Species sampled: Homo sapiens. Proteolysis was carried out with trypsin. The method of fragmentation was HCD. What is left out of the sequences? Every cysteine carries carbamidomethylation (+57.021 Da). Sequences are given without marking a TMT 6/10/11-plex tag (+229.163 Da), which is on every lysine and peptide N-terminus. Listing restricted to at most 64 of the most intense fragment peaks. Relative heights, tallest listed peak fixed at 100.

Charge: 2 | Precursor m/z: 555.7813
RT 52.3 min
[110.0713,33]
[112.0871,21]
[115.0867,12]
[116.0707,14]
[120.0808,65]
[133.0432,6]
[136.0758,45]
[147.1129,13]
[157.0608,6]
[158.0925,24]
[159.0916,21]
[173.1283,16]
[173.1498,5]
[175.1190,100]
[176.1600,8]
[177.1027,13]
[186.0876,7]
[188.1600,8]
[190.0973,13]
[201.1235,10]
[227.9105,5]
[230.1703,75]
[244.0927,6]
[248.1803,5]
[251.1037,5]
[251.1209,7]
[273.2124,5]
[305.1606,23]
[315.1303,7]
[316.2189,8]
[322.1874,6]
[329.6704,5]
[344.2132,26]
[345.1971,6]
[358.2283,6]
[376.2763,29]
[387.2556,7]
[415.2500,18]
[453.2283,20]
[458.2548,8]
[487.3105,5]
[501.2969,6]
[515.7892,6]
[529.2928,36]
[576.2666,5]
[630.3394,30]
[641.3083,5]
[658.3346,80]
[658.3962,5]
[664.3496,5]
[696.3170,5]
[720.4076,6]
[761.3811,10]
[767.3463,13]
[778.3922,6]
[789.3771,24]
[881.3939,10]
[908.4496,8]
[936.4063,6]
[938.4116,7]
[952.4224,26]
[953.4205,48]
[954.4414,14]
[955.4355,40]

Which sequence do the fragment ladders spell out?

Given a precursor m/z of 555.7813 and a charge of 2+, the neutral mass equals 1109.548 Da.

y ladder, starting at 19.018 for water plus a proton, read from the C-terminus:
y1 175.1190: +156.1012 = R
y2 322.1874: +147.0684 = F
y3 453.2283: +131.0409 = M
y5 696.3170: +243.0887 = a gap that may be D + Q, or E + N, or G + W (this step gives no order)
y6 767.3463: +71.0293 = A
Step from the last y ion to MH+: 343.21 = N with the terminal +229.16

b ladder as read from the N-terminus, with a proton (1.007) as the base:
b1 344.2132: +343.2059 = N with the terminal +229.16
b2 415.2500: +71.0368 = A
b3 529.2928: +114.0428 = N
b4 658.3346: +129.0418 = E
b5 789.3771: +131.0425 = M
Going from the last b ion to the whole peptide (MH+ minus water): 303.17 = a gap that may be F + R (this step gives no order)

Answer: the peptide is NANEMFR, with calculated mass 1109.549 Da.

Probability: 99%
Explained peaks:
112.0871  R-NH3 immonium
120.0808  F immonium
158.0925  y1-NH3
175.1190  y1
186.0876  int. AN
230.1703  intact tag
244.0927  int. NE
305.1606  y2-NH3
315.1303  int. ANE
316.2189  a1
322.1874  y2
344.2132  b1
387.2556  a2
415.2500  b2
453.2283  y3
501.2969  a3
529.2928  b3
630.3394  a4
641.3083  b4-NH3
658.3346  b4
696.3170  y5
761.3811  a5
767.3463  y6
789.3771  b5